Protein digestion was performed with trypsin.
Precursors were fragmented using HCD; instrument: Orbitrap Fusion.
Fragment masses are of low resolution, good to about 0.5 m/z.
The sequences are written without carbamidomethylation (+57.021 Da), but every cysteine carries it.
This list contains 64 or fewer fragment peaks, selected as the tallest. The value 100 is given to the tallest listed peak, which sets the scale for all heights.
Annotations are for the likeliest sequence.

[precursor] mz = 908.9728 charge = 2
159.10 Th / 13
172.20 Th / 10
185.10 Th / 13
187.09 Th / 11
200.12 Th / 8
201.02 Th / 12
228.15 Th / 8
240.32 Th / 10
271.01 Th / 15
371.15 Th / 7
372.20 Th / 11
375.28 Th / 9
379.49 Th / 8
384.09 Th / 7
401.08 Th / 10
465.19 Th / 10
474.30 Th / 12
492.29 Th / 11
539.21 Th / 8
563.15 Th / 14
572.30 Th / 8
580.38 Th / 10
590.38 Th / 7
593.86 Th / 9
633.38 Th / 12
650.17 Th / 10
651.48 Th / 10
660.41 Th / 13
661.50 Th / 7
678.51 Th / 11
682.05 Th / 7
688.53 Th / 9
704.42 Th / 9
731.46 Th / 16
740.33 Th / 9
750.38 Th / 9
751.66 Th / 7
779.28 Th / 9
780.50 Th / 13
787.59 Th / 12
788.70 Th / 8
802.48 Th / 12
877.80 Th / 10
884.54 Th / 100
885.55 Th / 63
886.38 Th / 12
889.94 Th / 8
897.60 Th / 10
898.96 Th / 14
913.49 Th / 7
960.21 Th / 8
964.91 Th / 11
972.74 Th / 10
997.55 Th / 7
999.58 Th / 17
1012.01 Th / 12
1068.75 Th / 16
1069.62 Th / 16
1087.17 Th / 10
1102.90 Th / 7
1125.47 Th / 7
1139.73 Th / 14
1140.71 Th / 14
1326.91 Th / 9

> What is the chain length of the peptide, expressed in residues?
18 amino acid residues.

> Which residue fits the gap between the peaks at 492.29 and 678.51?
Gap: 186.22 | Match: tryptophan (W) | Residue mass: 186.08

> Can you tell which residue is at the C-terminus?
The residue is arginine (R).

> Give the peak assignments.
{"375.28": "y3+ +AER", "787.59": "y8+", "884.54": "y9+ +P", "997.55": "y10+ +L", "1068.75": "y11+ +A", "1139.73": "y12+ +A", "379.49": "b4+", "492.29": "b5+ +L", "678.51": "b6+ +W", "660.41": "b6-H2O+", "731.46": "b7-H2O+", "802.48": "b8-H2O+", "474.30": "y4+ or b5-H2O+", "661.50": "b6-H2O+ M+1", "788.70": "y8+ M+1", "885.55": "y9+ M+1"}

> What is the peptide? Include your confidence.
ASYGLWAALPGQGAVAER
Confidence: firm, 99%
Other contenders: none found

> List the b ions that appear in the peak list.
b4, b5 and b6.

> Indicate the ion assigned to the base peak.
The peak at m/z 884.54 is the ion y9+, which here means the last 9 residues (PGQGAVAER), charge 1+.

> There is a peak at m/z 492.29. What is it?
Peak at m/z 492.29, assigned b5+: the first 5 residues (ASYGL), charge 1+.